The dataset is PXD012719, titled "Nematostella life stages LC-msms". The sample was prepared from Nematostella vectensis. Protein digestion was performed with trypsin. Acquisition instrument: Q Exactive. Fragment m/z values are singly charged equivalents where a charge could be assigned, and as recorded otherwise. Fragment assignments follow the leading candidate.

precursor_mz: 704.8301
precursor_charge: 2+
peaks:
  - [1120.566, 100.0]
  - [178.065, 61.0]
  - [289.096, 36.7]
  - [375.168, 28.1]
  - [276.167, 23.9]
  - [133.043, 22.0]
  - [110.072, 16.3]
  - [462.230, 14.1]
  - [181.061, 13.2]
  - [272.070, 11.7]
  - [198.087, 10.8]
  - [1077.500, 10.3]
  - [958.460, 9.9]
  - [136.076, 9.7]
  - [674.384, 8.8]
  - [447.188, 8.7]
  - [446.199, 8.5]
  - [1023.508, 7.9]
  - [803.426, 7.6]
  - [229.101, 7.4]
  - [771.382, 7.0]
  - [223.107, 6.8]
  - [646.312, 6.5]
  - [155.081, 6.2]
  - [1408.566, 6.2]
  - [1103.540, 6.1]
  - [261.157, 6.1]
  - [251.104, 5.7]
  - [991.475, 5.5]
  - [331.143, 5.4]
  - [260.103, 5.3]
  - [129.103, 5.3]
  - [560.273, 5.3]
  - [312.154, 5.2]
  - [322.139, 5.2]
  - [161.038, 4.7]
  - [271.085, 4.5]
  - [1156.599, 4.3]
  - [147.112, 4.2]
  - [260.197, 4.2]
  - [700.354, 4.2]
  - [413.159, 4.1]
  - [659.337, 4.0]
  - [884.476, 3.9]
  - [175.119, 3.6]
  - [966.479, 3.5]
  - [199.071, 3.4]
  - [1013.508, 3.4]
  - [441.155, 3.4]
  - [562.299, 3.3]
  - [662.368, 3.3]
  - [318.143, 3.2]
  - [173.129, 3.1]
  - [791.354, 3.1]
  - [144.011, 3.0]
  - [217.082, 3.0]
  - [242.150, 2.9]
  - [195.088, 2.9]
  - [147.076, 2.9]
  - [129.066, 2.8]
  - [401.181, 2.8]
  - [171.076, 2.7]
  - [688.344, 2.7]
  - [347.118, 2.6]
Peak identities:
m/z 147.112: y1 +K
m/z 261.157: y3 +GG
m/z 462.230: y5 +SN
m/z 674.384: y7 +IV
m/z 803.426: y8 +E
m/z 966.479: y9 +Y
m/z 1023.508: y10 +G
m/z 1120.566: y11 +P
m/z 289.096: b2 +C[Carbamidomethyl]Q
m/z 129.103: y1-H2O
m/z 1103.540: y11-NH3
m/z 271.085: b2-H2O
m/z 272.070: b2-NH3
m/z 133.043: a1
m/z 155.081: PG internal
m/z 318.143: PGY internal
m/z 447.188: PGYE internal
m/z 560.273: PGYEI internal
m/z 659.337: PGYEIV internal
m/z 136.076: imm(Y)
Sequence: C[Carbamidomethyl]QPGYEIVSNGGK
ID confidence: near certain
Other possibilities: none
Elemental formula: C59H93N17O21S | Calculated monoisotopic mass: 1407.6453 Da | Error: +0.3 ppm | Share of listed intensity explained: 46% | Cleavages seen: 8 of 12 | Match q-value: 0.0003 | Protein: MRH domain-containing protein (NEMVEDRAFT_v1g244980, A7SFU0) | Location: 379-391 | Measured neutral mass: 1407.646 Da | Residues whose order the peaks leave open: C1-Q2, I7-V8, S9-N10